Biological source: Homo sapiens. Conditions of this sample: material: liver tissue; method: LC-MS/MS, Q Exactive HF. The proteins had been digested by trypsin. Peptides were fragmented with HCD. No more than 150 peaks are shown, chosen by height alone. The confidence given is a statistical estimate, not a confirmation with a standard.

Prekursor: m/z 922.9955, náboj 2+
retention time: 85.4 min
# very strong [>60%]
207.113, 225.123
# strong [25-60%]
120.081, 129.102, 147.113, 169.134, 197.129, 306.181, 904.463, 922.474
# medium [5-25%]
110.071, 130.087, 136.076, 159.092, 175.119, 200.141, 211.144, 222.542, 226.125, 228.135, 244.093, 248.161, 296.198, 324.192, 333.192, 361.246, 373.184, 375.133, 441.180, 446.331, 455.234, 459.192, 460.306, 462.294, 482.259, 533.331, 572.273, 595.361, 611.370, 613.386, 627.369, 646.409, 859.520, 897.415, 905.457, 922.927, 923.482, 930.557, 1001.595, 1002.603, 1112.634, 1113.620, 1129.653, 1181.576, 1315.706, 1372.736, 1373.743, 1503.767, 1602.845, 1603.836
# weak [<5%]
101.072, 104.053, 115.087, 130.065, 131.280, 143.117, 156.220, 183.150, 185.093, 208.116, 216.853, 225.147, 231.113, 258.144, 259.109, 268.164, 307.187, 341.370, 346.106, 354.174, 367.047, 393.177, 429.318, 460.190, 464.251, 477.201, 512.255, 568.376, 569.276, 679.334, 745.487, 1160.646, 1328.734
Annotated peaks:
m/z 147.113: y1
m/z 248.161: y2
m/z 361.246: y3
m/z 462.294: y4
m/z 533.331: y5
m/z 646.409: y6
m/z 745.487: y7
m/z 859.520: y8
m/z 930.557: y9
m/z 1001.595: y10
m/z 1129.653: y11
m/z 1315.706: y13
m/z 1372.736: y14
m/z 1503.767: y15
m/z 1602.845: y16
m/z 129.102: y1-H2O
m/z 130.087: y1-NH3
m/z 1112.634: y11-NH3
m/z 225.123: b2-H2O
m/z 324.192: b3-H2O
m/z 455.234: b4-H2O
m/z 512.255: b5-H2O
m/z 569.276: b6-H2O
m/z 897.415: b9-H2O
m/z 1181.576: b12-H2O
m/z 244.093: internal GGE
m/z 375.133: internal MGGE
m/z 101.072: imm Q
m/z 104.053: imm M
m/z 226.125: b2-H2O M+1
m/z 1002.603: y10 M+1
m/z 1373.743: y14 M+1
m/z 1603.836: y16 M+1
Putative peptide: (ac)-ISVMGGEQAANVLATITK (very strong, 99%)
Elemental formula: C79H137N21O27S; Theoretical neutral mass: 1843.9713 Da; Matched intensity: 42%; Taxon: Homo sapiens; Observed mass: 1843.976 Da; Residues the ladder does not order: I1-S2, G6-E7